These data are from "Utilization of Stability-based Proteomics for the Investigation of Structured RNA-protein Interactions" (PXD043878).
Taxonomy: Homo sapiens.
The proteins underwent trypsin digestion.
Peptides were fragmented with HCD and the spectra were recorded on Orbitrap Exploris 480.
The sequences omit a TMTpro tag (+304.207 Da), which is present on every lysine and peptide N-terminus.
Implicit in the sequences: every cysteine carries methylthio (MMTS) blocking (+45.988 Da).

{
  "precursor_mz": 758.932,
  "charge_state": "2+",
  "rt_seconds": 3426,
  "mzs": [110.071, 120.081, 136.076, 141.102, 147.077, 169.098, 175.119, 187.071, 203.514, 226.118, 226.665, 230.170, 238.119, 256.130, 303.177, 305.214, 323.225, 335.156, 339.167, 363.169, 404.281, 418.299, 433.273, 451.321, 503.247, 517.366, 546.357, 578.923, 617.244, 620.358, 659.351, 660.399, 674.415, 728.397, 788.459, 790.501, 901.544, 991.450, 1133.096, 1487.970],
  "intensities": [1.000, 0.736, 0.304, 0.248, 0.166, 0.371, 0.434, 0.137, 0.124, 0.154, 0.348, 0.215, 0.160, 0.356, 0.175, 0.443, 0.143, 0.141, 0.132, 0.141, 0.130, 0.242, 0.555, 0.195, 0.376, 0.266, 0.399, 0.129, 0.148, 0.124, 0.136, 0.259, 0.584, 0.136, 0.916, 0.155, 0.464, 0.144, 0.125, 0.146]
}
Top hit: GALQNIIPASTGA, 99%
Chemical formula: C60[13C]7H114N16[15N]2O21; Intensity explained: 39%; Cleavages seen: 8 of 12; Source protein: Glyceraldehyde-3-phosphate dehydrogenase (GAPDH, P04406); Location: 201-213; Neutral mass: 1515.849 Da; Termini: one end was not made by the enzyme; Order taken from the database: G1-A2, P8-A9, S10-T11, G12-A13
Peaks accounted for: 788.459 b5, 674.415 b4, 433.273 b2, 901.544 b6, 305.214 intact tag, 546.357 b3, 503.247 y6, 256.130 internal-PAS, 147.077 y2, 238.119 internal-PAS-18, 335.156 y4